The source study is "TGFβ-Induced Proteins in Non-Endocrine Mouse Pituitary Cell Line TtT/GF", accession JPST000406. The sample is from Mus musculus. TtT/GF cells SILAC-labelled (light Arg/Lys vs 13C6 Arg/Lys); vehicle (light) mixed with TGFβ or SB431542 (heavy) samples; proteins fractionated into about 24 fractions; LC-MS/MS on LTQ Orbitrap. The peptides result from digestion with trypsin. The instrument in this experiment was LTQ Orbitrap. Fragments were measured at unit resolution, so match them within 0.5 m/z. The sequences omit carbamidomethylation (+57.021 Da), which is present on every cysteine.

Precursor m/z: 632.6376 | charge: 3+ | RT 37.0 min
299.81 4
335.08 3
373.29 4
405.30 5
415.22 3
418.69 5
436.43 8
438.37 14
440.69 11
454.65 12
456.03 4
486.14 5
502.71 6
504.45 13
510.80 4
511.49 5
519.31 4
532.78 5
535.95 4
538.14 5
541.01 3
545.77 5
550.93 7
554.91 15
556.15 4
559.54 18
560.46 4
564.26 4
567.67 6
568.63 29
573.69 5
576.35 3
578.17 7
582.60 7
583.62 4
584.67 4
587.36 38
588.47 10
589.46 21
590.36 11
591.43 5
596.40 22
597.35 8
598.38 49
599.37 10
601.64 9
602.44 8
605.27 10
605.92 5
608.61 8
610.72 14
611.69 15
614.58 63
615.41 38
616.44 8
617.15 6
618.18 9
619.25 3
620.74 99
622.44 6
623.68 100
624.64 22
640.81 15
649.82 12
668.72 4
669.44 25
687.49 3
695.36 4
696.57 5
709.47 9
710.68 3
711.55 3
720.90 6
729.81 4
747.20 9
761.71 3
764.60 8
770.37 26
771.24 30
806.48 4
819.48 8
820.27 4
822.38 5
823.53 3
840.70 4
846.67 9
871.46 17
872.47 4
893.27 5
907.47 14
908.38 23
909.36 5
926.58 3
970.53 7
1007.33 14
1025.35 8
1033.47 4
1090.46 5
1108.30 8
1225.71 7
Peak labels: {"y8^2": 436.43, "y4": 438.37, "y12^3": 440.69, "b9-H2O^2": 504.45, "b10-H2O^2": 554.91, "y5": 598.38, "y5 isotope": 599.37, "b11^2": 614.58, "b12^2": 649.82, "y6": 669.44, "y7": 770.37, "y15^2": 819.48, "y8": 871.46, "y8 isotope": 872.47, "b8": 926.58, "y9": 970.53}
Best match: EEGCTHVIVTTACGSLR[Label:13C(6)]
How sure: 99%
PTMs: a heavy SILAC label on R17
Monoisotopic mass: 1894.8973 Da
Protein match: S-methyl-5'-thioadenosine phosphorylase (Mtap, Q9CQ65)
Protein's organism: Mus musculus
Neutral mass: 1894.891 Da
Order not fixed by the main ion series: G3-T5, H6-I8, G14-R17